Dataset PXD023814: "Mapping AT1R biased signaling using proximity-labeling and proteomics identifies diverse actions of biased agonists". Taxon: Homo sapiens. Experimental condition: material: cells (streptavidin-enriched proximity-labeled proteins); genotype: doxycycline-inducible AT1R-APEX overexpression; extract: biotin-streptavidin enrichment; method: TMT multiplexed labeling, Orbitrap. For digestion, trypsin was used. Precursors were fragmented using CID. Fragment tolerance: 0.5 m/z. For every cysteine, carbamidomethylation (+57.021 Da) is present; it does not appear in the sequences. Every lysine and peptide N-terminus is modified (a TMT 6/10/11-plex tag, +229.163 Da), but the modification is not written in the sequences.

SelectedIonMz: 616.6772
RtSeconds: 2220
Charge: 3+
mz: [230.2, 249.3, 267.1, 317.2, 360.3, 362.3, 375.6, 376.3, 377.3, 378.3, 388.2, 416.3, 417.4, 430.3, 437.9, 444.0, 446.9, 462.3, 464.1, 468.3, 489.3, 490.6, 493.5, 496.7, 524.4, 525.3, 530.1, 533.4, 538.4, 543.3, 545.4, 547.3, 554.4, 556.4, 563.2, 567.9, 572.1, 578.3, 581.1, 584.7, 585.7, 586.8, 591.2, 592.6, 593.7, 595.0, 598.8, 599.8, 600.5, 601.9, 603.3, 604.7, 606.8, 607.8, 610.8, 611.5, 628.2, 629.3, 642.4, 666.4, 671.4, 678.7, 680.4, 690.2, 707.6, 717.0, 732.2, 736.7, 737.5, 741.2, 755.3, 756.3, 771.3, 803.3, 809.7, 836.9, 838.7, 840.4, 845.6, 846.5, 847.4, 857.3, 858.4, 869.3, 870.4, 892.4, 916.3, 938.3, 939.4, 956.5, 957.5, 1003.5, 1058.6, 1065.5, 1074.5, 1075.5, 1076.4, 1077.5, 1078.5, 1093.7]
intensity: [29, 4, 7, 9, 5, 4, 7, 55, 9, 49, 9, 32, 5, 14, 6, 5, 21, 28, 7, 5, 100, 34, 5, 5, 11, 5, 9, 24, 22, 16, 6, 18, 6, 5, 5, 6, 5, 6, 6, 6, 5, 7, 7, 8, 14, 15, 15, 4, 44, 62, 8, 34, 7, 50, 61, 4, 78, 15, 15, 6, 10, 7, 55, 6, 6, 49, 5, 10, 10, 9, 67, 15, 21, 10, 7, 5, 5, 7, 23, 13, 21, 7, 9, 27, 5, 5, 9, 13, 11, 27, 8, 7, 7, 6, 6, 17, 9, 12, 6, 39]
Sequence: WPDLQSHHELK - 99%
Modifications: only the fixed ones; Formula: C79[13C]8H132N20[15N]2O22; Monoisotopic mass: 1847.0096 Da; Mass error: +0.1 ppm; Share of listed intensity explained: 45%; Cleavages seen: 8 of 10; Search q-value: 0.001; Observed mass: 1847.010 Da
Assigned peaks:
mz,ion
376.3,y1
377.3,y1 iso1
378.3,y4++
388.2,a1
416.3,b1
417.4,b1 iso1
446.9,y5++
489.3,y2
538.4,b7-H2O++
547.3,b7++
554.4,y7++
628.2,b3
629.3,b3 iso1
671.4,b9-H2O++
680.4,b9++
717.0,y10++
736.7,b10++
741.2,b4
755.3,y4
756.3,y4 iso1
869.3,b5
870.4,b5 iso1
892.4,y5
956.5,b6
957.5,b6 iso1
1093.7,b7